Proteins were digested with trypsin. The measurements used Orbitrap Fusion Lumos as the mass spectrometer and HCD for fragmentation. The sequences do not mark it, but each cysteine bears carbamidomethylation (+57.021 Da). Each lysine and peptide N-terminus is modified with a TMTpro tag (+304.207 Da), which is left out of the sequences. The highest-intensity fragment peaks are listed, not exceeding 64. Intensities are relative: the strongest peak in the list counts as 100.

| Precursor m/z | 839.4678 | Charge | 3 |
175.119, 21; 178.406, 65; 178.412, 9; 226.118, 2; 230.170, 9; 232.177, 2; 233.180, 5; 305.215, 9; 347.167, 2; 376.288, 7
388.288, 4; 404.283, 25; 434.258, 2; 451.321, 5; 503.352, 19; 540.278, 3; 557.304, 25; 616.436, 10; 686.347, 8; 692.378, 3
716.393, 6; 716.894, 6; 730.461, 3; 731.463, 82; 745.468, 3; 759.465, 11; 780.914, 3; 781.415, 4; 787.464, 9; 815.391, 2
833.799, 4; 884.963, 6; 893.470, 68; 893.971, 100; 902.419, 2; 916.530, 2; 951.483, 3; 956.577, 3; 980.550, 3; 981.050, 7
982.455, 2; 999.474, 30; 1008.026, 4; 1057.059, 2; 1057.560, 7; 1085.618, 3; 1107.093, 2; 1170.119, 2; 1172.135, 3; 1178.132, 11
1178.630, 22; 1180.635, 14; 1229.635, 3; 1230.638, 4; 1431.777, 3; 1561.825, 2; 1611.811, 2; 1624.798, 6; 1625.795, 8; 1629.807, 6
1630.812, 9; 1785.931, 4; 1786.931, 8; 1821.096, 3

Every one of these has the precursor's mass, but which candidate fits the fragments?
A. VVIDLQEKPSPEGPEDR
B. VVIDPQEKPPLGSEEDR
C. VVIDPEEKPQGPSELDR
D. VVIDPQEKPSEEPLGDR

Option: D; peptide: VVIDPQEKPSEEPLGDR.

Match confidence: near certain, 99%
Fragment annotation: y1 175.119, y3 347.167, y5 557.304, y6 686.347, y7 815.391, y8 902.419, y9 999.474, y10 1431.777, y10++ 716.393, y11++ 780.914, y13 1785.931, y13++ 893.470, y16++ 1057.059, b1 404.283, b2 503.352, b3 616.436, b4 731.463, b6 956.577, b7 1085.618, b8++ 759.465, b12++ 980.550, y5-NH3 540.278, y9-NH3 982.455, y13-NH3++ 884.963, a1 376.288, precursor-NH3+++ 833.799, internal-PQ 226.118, internal-PQEK 787.464, intact tag 305.215, y10++ 13C 716.894, y11++ 13C 781.415, y13++ 13C 893.971, b12++ 13C 981.050, y13 13C 1786.931